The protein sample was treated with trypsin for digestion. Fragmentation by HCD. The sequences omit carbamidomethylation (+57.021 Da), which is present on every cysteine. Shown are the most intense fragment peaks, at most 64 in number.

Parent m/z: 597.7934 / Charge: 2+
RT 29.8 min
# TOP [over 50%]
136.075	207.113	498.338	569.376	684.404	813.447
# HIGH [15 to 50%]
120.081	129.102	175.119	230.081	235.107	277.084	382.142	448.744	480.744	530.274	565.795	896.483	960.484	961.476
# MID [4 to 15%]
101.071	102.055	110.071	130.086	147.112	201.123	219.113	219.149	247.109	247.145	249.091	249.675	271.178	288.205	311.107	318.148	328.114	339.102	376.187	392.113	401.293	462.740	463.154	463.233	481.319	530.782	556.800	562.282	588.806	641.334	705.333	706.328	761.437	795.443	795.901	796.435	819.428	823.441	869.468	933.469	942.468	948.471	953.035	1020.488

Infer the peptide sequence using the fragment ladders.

From precursor m/z 597.7934 and charge 2+, the neutral mass comes to 1193.572 Da.

y series, C-terminal residue first, counted from water plus a proton (19.018):
y1 175.119: +156.101 = R
y2 288.205: +113.086 = L/I
y3 401.293: +113.088 = L/I
y4 498.338: +97.045 = P
y5 569.376: +71.038 = A
y6 684.404: +115.028 = D
y7 813.447: +129.043 = E
y8 960.484: +147.037 = M(+15.99)
The whole peptide (MH+) lies 234.10 above the last y ion, matching a gap consistent with A + Y, or F + S, or H + P

Reading from the N-terminal end, the b series starts at a proton (1.007):
b2 235.107: +234.100 = a gap consistent with A + Y, or F + S, or H + P
b3 382.142: +147.035 = M(+15.99)

So far the sequence reads (234.100 Da)M(+15.99)EDAPLLR, with masses in place of the unread parts. Read L as L or I.

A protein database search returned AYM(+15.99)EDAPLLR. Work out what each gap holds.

- AY: calculated 234.100, observed 234.100
The whole peptide comes to 1193.575 Da, against 1193.572 measured.

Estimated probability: 0.99
Fragment matches: {"imm(E)": 102.055, "imm(Y)": 136.075, "y1": 175.119, "a2": 207.113, "b2": 235.107, "int. M(+15.99)E-28": 249.091, "y2-17": 271.178, "int. M(+15.99)E": 277.084, "y2": 288.205, "int. YM(+15.99)": 311.107, "b3": 382.142, "int. M(+15.99)ED": 392.113, "y3": 401.293, "y8-64^2": 448.744, "y8^2": 480.744, "y4-17": 481.319, "y4": 498.338, "y9-64^2": 530.274, "y9^2": 562.282, "precursor-64^2": 565.795, "y5": 569.376, "y6": 684.404, "y7-18": 795.443, "y7": 813.447, "y8-64": 896.483, "y8-18": 942.468, "y8": 960.484}